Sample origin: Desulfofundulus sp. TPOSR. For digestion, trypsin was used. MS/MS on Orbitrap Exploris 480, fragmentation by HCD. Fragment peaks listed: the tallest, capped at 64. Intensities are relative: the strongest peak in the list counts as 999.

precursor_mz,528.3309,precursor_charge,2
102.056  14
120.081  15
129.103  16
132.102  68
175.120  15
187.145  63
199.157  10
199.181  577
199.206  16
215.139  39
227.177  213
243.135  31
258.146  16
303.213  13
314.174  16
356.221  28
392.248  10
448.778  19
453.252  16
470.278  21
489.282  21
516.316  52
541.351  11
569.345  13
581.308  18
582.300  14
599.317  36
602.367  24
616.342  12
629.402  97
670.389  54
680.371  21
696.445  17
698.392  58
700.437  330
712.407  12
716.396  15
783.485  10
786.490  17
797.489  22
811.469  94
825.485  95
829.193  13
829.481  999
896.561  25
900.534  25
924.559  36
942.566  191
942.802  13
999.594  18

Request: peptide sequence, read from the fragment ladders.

A neutral mass of 1054.647 Da follows from the precursor at m/z 528.3309 with charge 2+.

The y ladder begins at 19.018 (water plus a proton) and is read from the C-terminus:
y1 132.102: +113.084 = L/I
y ion 516.316: +384.214 = an unread stretch
y ion 629.402: +113.086 = L/I
y ion 700.437: +71.035 = A
y ion 829.481: +129.044 = E
y ion 942.566: +113.085 = L/I
Gap between the last y ion and the whole peptide (MH+): 113.09 = L/I

For the b series, read from the N-terminus and start from a proton (1.007):
b2 227.177: +226.170 = possibly L/I + L/I
b3 356.221: +129.044 = E
b ion 696.445: +340.224 = an unread stretch
b ion 825.485: +129.040 = E
b ion 924.559: +99.074 = V
From: last b ion; to: whole peptide (MH+ - H2O); difference: 113.08 = L/I

From b 696.445, y 516.316 and the neutral mass: 156.10 = R

Result: LLEALREVL, 1054.639 Da (calculated). The mass differences alone cannot distinguish L from I.

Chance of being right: 0.99
Labelled peaks: {"829.48": "y7", "199.18": "a2", "700.44": "y6", "227.18": "b2", "942.57": "y8", "629.40": "y5", "825.49": "b7", "811.47": "y7-H2O", "132.10": "y1", "516.32": "y4", "924.56": "b8", "243.14": "LE internal", "356.22": "b3", "896.56": "a8", "797.49": "a7", "696.45": "b6", "314.17": "LEA internal", "102.06": "immonium E"}
Another precursor seems to contribute: TLTGVLVNAIIGEKR/3 at m/z 528.66, with y1 175.12, b2 215.14, y2 303.21, y4 489.28, y5 602.37, y7 786.49, y8 900.53, y9 999.59